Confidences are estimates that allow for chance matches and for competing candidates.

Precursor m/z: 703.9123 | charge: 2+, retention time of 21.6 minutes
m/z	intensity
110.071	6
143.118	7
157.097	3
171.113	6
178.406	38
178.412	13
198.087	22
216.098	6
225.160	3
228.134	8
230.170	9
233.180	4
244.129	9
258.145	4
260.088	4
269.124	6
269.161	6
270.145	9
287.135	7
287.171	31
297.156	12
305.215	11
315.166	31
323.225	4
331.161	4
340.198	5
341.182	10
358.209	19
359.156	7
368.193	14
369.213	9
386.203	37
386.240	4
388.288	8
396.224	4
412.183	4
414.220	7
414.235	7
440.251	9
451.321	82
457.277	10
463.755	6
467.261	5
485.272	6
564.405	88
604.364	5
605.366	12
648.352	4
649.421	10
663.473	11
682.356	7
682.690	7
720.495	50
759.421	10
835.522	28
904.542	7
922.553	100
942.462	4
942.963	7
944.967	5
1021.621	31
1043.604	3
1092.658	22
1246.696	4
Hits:
* ASGVAVSDGVIK[TMTpro]	99%
Calculated monoisotopic mass: 1405.8101 Da; Mass error: -0.1 ppm; Source protein: Cofilin-1 (CFL1, P23528); Position in protein: 2-13; Stretches of unproven order: A1-G3
Fragment matches:
110.071	6	?
143.118	7	internal VA-CO
157.097	3	internal GV
171.113	6	internal VA
178.406	38	?
178.412	13	?
198.087	22	b3-H2O
216.098	6	b3
225.160	3	?
228.134	8	internal GVA
230.170	9	?
233.180	4	?
244.129	9	internal SGV
258.145	4	internal AVS
260.088	4	internal SDG
269.124	6	?
269.161	6	?
270.145	9	?
287.135	7	?
287.171	31	a4
297.156	12	b4-H2O
305.215	11	intact tag
315.166	31	b4
323.225	4	?
331.161	4	?
340.198	5	?
341.182	10	?
358.209	19	a5
359.156	7	internal VSDG
368.193	14	b5-H2O
369.213	9	?
386.203	37	b5
386.240	4	?
388.288	8	?
396.224	4	?
412.183	4	?
414.220	7	?
414.235	7	?
440.251	9	?
451.321	82	y1
457.277	10	a6
463.755	6	?
467.261	5	b6-H2O
485.272	6	b6
564.405	88	y2
604.364	5	?
605.366	12	?
648.352	4	?
649.421	10	?
663.473	11	y3
682.356	7	?
682.690	7	?
720.495	50	y4
759.421	10	?
835.522	28	y5
904.542	7	y6-H2O
922.553	100	y6
942.462	4	?
942.963	7	?
944.967	5	?
1021.621	31	y7
1043.604	3	?
1092.658	22	y8
1246.696	4	?

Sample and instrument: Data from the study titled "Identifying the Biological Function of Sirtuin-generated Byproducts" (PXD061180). Species sampled: Homo sapiens. Sample details: strain: HCT116; material: cell lysate; extract: soluble fraction after 48-58 °C heat gradient; multiplexed treatments: water control, O-acetyl-ADP-ribose, ADP-ribose, nicotinamide, NAD, AMP (1 mM each). Proteins were cut into peptides with trypsin. How were the spectra acquired? On Orbitrap Fusion Lumos, using HCD.